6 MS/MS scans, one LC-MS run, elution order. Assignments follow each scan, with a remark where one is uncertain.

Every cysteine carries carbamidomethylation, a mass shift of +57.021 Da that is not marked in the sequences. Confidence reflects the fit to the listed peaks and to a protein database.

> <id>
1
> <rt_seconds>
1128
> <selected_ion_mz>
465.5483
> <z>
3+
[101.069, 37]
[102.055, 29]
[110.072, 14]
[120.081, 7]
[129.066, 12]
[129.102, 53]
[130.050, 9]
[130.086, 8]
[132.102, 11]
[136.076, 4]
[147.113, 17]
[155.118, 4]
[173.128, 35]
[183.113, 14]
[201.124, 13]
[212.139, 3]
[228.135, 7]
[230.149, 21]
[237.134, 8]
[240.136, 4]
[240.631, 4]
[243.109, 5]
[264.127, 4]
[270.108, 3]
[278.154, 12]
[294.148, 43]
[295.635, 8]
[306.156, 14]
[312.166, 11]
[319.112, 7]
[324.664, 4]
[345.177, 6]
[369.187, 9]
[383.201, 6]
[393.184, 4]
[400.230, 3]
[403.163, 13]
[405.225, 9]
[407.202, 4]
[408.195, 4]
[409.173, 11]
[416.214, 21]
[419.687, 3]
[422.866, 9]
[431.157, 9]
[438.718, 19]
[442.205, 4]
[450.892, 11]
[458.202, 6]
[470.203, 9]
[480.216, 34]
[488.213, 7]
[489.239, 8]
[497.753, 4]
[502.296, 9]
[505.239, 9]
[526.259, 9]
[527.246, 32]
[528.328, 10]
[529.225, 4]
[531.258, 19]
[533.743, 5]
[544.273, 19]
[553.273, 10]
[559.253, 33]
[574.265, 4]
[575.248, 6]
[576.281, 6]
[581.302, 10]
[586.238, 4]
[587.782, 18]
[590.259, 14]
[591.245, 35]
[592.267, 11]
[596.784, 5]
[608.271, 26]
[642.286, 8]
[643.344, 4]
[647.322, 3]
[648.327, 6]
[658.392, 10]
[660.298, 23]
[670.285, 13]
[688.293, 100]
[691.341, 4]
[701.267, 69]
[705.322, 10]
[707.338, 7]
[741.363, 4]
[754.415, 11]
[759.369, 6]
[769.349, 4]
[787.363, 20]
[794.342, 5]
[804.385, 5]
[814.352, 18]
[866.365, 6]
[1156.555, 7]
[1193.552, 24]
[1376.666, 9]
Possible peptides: no reliable match

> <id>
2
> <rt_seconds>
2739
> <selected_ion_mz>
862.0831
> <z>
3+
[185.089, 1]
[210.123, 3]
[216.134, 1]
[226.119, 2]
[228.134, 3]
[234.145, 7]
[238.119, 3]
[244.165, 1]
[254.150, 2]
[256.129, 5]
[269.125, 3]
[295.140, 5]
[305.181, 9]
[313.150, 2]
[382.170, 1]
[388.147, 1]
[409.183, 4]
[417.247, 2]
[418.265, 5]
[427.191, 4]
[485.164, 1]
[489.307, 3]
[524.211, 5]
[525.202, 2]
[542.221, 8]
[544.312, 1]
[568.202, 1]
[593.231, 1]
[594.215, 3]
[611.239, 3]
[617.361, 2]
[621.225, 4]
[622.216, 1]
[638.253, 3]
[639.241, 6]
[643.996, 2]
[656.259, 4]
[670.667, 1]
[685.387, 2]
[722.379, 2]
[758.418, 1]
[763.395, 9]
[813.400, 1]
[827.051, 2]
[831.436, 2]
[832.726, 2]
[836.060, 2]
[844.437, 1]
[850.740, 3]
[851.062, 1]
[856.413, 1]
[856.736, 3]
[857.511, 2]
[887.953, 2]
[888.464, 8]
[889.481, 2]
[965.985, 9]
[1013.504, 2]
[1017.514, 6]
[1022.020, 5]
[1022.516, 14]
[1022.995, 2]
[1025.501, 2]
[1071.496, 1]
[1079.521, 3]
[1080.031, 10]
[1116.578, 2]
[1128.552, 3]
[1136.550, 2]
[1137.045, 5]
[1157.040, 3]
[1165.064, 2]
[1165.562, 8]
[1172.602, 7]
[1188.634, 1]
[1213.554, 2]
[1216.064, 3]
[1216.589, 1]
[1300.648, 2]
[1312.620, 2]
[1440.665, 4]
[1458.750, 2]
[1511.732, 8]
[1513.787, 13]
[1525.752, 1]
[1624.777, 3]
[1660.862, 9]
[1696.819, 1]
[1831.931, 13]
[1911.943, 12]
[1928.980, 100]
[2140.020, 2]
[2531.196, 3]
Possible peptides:
* [Delta:H(2)C(2)]-AGTGNDNPGNFANRPTEEVQAIASK - 80%
Peak annotations:
234.145 → y2
305.181 → y3
418.265 → y4
489.307 → y5
617.361 → y6
1172.602 → y11
1513.787 → y14
1660.862 → y15
887.953 → y16(2+)
1831.931 → y17
1928.980 → y18
1022.020 → y19(2+)
1079.521 → y20(2+)
1136.550 → y21(2+)
1165.064 → y22(2+)
256.129 → b3
313.150 → b4
427.191 → b5
542.221 → b6
656.259 → b7
216.134 → y2-18
1911.943 → y18-17
1013.504 → y19-17(2+)
2140.020 → y20-18
238.119 → b3-18
295.140 → b4-18
409.183 → b5-18
524.211 → b6-18
525.202 → b6-17
638.253 → b7-18
639.241 → b7-17
228.134 → a3
856.413 → precursor-17(3+)
269.125 → internal NPG
388.147 → internal TGND

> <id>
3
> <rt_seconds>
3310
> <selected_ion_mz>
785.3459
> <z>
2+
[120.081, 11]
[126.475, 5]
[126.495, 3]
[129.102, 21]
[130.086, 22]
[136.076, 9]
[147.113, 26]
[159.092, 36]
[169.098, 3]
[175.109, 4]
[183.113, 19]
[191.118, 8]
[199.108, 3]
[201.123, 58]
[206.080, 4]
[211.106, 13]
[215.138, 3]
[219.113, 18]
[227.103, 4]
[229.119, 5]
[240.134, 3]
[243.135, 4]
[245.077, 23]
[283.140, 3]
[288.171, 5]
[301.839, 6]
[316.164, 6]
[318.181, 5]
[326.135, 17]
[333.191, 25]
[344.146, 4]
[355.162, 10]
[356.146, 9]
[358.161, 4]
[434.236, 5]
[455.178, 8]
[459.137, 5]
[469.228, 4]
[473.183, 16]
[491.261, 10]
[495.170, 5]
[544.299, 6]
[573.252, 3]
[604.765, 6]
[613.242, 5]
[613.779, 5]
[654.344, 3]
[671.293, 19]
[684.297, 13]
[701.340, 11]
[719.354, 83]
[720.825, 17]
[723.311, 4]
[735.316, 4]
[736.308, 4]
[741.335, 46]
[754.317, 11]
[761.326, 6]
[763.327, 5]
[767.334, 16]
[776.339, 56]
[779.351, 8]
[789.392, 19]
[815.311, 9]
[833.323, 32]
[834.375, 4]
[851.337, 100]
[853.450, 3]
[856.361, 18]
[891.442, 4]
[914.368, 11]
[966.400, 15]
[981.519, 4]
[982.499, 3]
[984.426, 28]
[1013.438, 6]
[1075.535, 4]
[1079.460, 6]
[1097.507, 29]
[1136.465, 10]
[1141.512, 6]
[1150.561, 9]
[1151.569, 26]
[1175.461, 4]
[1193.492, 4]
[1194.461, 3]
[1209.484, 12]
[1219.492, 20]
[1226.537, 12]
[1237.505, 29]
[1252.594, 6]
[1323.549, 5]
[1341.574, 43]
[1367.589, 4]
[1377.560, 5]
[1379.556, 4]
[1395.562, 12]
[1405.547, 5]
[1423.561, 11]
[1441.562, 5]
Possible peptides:
* EVDEIQDPMGTWK with a sodium ion in place of a proton (+21.982 Da) (unlocalised) - 90%
Protein: 5-oxoprolinase (SMACR_03136, A0A8S8ZXX1)
Peak annotations:
147.113 → y1
333.191 → y2
434.236 → y3
491.261 → y4
719.354 → y6
856.361 → y7
984.426 → y8
1097.507 → y9
1226.537 → y10
613.779 → y10(2+)
1341.574 → y11
671.293 → y11(2+)
720.825 → y12(2+)
229.119 → b2
344.146 → b3
473.183 → b4
851.337 → b7
1136.465 → b10
1237.505 → b11
1423.561 → b12
129.102 → y1-18
130.086 → y1-17
316.164 → y2-17
701.340 → y6-18
966.400 → y8-18
604.765 → y10-18(2+)
1323.549 → y11-18
211.106 → b2-18
326.135 → b3-18
455.178 → b4-18
833.323 → b7-18
1219.492 → b11-18
1405.547 → b12-18
201.123 → a2
776.339 → precursor-18(2+)
215.138 → internal EI-28
243.135 → internal EI
245.077 → internal DE
358.161 → internal DEI
573.252 → internal PMGTW
159.092 → W immonium

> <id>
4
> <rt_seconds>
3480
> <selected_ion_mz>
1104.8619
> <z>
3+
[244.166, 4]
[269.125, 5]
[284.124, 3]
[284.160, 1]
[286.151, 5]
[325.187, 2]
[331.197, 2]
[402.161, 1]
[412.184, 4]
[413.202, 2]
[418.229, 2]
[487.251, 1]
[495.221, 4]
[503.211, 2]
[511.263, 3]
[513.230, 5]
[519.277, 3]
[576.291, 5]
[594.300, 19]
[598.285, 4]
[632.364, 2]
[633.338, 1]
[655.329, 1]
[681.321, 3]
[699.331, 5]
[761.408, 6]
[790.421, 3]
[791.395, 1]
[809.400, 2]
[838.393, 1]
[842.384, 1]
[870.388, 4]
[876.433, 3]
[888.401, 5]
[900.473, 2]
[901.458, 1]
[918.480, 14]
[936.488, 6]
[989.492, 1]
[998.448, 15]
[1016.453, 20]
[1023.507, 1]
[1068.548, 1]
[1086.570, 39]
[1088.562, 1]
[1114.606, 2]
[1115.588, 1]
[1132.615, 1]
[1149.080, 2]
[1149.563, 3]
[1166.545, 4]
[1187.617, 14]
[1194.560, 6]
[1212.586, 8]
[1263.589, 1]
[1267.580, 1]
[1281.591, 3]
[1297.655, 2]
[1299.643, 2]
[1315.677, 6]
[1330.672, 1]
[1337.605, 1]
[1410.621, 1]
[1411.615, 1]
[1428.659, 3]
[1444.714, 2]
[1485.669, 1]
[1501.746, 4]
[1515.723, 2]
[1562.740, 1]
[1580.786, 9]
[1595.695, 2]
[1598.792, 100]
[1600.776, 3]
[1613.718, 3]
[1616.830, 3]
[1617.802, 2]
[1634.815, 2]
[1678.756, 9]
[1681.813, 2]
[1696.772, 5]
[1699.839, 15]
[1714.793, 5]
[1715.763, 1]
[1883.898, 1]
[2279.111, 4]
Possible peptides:
* ERPQT[Phospho]PVQPVSEGQTPGEQTPIDELTSSPK - 99%
Molecular formula: C137H223N38O55P
Bond coverage: 21 of 29
Protein: BTB domain-containing protein (SMACR_07310, A0A8S8ZHR1)
Order not shown by the fragments: E1-R2, P3-Q4, T5-V7, P9-V10, S11-E12, P21-I22, P29-K30
Peak annotations:
244.166 → y2
331.197 → y3
418.229 → y4
519.277 → y5
632.364 → y6
761.408 → y7
876.433 → y8
1086.570 → y10
1187.617 → y11
1315.677 → y12
1444.714 → y13
1501.746 → y14
1598.792 → y15
1699.839 → y16
1149.080 → y22(2+)
286.151 → b2
511.263 → b4
888.401 → b7
1016.453 → b8
1212.586 → b10
1428.659 → b12
1485.669 → b13
1613.718 → b14
1714.793 → b15
1068.548 → y10-18
1297.655 → y12-18
1580.786 → y15-18
791.395 → y15-17(2+)
1681.813 → y16-18
2279.111 → y22-18
269.125 → b2-17
790.421 → b7-98
870.388 → b7-18
918.480 → b8-98
998.448 → b8-18
1114.606 → b10-98
1194.560 → b10-18
598.285 → b10-17(2+)
1281.591 → b11-18
1330.672 → b12-98
1410.621 → b12-18
1411.615 → b12-17
1595.695 → b14-18
1616.830 → b15-98
1696.772 → b15-18
1267.580 → b23-18(2+)
284.124 → internal PGE
284.160 → internal PVS
325.187 → internal PVQ
402.161 → internal SEGQ
412.184 → internal PGEQ
413.202 → internal PVSE
513.230 → internal PGEQT

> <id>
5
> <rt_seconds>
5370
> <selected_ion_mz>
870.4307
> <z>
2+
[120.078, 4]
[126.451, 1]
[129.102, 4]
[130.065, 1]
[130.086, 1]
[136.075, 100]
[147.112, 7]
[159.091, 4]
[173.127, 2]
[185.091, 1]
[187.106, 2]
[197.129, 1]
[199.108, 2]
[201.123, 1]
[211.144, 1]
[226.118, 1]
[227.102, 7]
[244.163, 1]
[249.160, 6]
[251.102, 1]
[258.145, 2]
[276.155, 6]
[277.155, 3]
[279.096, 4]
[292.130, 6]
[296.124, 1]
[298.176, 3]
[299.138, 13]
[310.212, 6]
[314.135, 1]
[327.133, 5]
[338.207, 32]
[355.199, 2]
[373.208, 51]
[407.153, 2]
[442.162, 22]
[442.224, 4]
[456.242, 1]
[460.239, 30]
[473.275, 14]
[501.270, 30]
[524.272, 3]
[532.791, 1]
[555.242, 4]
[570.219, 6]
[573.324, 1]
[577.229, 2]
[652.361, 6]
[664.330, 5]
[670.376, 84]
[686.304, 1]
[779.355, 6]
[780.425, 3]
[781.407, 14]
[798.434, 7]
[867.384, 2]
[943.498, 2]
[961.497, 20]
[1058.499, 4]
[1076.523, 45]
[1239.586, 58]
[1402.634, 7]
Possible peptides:
* [Glu->pyro-Glu]-ELLYYDYQPLSPEK - 75%
Peak annotations:
147.112 → y1
276.155 → y2
373.208 → y3
460.239 → y4
573.324 → y5
670.376 → y6
798.434 → y7
961.497 → y8
1076.523 → y9
1239.586 → y10
338.207 → b3
501.270 → b4
664.330 → b5
779.355 → b6
129.102 → y1-18
130.086 → y1-17
258.145 → y2-18
355.199 → y3-18
442.224 → y4-18
652.361 → y6-18
780.425 → y7-18
781.407 → y7-17
197.129 → a2
310.212 → a3
473.275 → a4
173.127 → internal LS-28
185.091 → internal SP
199.108 → internal PE-28
201.123 → internal LS
211.144 → internal PL
226.118 → internal QP
227.102 → internal PE
249.160 → internal LY-28
251.102 → internal YD-28
277.155 → internal LY
279.096 → internal YD
292.130 → internal YQ
296.124 → internal SPE-18
298.176 → internal PLS
299.138 → internal YY-28
314.135 → internal SPE
327.133 → internal YY
407.153 → internal DYQ
442.162 → internal YYD
524.272 → internal PLSPE
555.242 → internal LYYD
570.219 → internal YDYQ
136.075 → Y immonium

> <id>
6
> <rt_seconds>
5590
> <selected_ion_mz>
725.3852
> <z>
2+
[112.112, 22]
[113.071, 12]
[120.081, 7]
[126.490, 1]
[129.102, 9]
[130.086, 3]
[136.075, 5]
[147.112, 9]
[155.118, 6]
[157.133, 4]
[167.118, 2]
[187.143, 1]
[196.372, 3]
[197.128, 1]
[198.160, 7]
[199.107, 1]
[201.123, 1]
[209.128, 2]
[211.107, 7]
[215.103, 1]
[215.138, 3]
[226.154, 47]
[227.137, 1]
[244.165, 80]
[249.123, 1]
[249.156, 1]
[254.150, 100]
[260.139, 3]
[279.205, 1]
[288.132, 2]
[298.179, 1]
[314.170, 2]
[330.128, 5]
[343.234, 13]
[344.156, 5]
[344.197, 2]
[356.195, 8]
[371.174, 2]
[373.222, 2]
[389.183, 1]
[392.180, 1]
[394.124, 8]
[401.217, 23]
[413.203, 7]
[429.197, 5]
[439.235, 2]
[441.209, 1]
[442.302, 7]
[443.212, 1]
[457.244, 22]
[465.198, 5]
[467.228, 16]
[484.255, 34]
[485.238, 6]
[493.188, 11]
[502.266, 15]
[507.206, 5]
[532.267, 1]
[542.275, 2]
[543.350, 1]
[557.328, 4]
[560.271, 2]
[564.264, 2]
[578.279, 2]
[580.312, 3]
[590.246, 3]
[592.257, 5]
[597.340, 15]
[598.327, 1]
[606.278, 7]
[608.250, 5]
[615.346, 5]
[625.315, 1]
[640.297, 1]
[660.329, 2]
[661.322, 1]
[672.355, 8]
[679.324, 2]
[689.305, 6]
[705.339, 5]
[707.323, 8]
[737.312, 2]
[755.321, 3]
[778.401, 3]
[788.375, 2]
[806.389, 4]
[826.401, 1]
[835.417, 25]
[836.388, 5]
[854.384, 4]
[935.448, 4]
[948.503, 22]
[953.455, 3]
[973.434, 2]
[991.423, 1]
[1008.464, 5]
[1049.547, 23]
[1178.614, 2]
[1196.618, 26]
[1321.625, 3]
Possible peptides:
* [Delta:H(2)C(2)]-INFTLYDDVVPK - 90%
Bond coverage: 10 of 11
Protein: Peptidyl-prolyl cis-trans isomerase (SMACR_01404, A0A8S8ZUD7)
Order not shown by the fragments: I1-N2
Peak annotations:
147.112 → y1
244.165 → y2
343.234 → y3
442.302 → y4
557.328 → y5
672.355 → y6
835.417 → y7
948.503 → y8
1049.547 → y9
1196.618 → y10
254.150 → b2
401.217 → b3
502.266 → b4
615.346 → b5
1008.464 → b8
129.102 → y1-18
130.086 → y1-17
227.137 → y2-17
1178.614 → y10-18
484.255 → b4-18
485.238 → b4-17
597.340 → b5-18
598.327 → b5-17
112.112 → a1
226.154 → a2
373.222 → a3
187.143 → internal TL-28
197.128 → internal VP
215.103 → internal DV
215.138 → internal TL
249.123 → internal FT
314.170 → internal DVV
330.128 → internal DDV
392.180 → internal LYD
394.124 → internal YDD
429.197 → internal DDVV
493.188 → internal YDDV
507.206 → internal LYDD
120.081 → F immonium
136.075 → Y immonium

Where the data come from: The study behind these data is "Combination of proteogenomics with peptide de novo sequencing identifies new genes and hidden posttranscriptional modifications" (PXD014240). Species sampled: Sordaria macrospora. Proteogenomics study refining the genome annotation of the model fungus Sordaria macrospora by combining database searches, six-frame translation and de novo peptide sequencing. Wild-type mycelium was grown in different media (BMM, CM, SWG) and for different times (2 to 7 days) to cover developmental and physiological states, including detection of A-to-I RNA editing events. Proteolysis was carried out with trypsin.